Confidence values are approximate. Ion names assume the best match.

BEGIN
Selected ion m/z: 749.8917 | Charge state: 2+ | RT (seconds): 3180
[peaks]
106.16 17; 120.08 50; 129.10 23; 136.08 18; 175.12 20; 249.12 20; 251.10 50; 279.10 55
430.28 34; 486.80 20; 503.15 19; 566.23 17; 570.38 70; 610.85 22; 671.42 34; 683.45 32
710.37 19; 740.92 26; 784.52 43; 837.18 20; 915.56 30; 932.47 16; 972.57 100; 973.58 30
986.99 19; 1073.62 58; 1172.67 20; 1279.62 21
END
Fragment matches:
- imm(F), 120.08
- imm(Y), 136.08
- y1, 175.12
- int(FT), 249.12
- a2, 251.10
- b2, 279.10
- y9(2+), 486.80
- b5-H2O, 566.23
- y5, 570.38
- y11(2+), 610.85
- y6, 683.45
- y7, 784.52
- y8, 915.56
- y9, 972.57
- y10, 1073.62
Leading candidate: DYFTGMTLPAKVR, probability 99%
Modifications: none
Molecular formula: C68H107N17O19S
Calculated mass: 1497.7650 Da
Error: +2.6 ppm
Explained intensity: 67%
Backbone bonds with an ion: 8 of 12
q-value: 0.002
Protein match: Dissimilatory sulfite reductase beta subunit (SAMN02745219_00873, A0A1M6DA33)
Protein positions: 174-186
Neutral mass: 1497.769 Da
Order not fixed by the main ion series: D1-Y2, P9-V12

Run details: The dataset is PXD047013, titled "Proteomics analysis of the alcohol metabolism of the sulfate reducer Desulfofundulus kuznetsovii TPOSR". Sampled organism(s): Desulfofundulus sp. TPOSR. Conditions of this sample: strain: TPOSR (DSM 110707); genome: GCF_011393055.1; material: cells; treatment: lactate (20 mM) as electron donor; time: mid-exponential phase. Cleavage enzyme: trypsin. Data were collected with HCD fragmentation on Orbitrap Exploris 480.